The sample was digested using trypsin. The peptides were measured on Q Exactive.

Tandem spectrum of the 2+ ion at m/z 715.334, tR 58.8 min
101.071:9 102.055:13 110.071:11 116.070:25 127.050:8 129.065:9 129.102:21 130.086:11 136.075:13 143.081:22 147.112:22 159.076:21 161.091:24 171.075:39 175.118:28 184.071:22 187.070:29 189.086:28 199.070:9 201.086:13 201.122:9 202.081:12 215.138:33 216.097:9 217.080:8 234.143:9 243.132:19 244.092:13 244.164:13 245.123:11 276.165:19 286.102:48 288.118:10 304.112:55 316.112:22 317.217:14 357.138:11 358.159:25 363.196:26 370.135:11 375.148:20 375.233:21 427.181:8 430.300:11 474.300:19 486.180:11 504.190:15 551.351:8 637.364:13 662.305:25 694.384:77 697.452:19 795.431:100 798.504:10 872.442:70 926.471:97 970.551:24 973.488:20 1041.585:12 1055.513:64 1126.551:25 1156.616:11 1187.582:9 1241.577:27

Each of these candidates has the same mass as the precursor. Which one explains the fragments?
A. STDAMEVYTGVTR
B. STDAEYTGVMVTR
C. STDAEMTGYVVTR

Selected: C, STDAEMTGYVVTR.

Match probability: 99%
Identified fragments:
ion	m/z
immonium E	102.055
immonium Y	136.075
internal-TG	159.076
a2	161.091
b2-H2O	171.075
y1	175.118
internal-DA	187.070
b2	189.086
internal-TD-H2O	199.070
internal-AE	201.086
internal-VT	201.122
internal-TD	217.080
y2	276.165
b3-H2O	286.102
internal-TDA	288.118
b3	304.112
internal-DAE	316.112
b4-H2O	357.138
b4	375.148
y3	375.233
y4	474.300
b5-H2O	486.180
b5	504.190
y5	637.364
y6	694.384
y7	795.431
y8	926.471
y9	1055.513
y10	1126.551
y11	1241.577
Probable co-eluting peptide: GSGADAGDTPAVLAVK/2 at m/z 714.87, with y1 147.112, b3 202.081, y3 317.217, y4 430.300, y7 697.452, y8 798.504, y10 970.551, y11 1041.585, y12 1156.616